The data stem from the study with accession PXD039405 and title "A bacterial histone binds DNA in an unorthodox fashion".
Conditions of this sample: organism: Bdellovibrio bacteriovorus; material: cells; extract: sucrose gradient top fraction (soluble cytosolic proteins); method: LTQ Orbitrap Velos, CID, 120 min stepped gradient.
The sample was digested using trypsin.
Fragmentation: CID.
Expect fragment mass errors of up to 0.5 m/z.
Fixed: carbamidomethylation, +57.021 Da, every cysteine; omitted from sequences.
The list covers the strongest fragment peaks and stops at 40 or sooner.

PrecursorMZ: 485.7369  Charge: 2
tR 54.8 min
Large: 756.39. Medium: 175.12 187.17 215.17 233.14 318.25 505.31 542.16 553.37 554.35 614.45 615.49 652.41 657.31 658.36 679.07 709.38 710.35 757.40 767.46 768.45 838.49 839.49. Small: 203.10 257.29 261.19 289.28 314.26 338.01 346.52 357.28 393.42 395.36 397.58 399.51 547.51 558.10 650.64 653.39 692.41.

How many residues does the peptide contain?
Length: 8 residues.

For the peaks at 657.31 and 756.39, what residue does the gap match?
The spacing comes out at 99.08. That corresponds to valine (V), residue mass 99.07.

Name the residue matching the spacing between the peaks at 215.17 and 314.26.
gap=99.09; residue=valine (V); residue mass=99.07

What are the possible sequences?
TIVDM(ox)GYR, probability 99%

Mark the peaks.
- 175.12: y1
- 395.36: y3
- 542.16: y4
- 657.31: y5
- 756.39: y6
- 215.17: b2
- 314.26: b3
- 187.17: a2
- 658.36: y5 isotope
- 757.40: y6 isotope

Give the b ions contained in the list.
b2 and b3.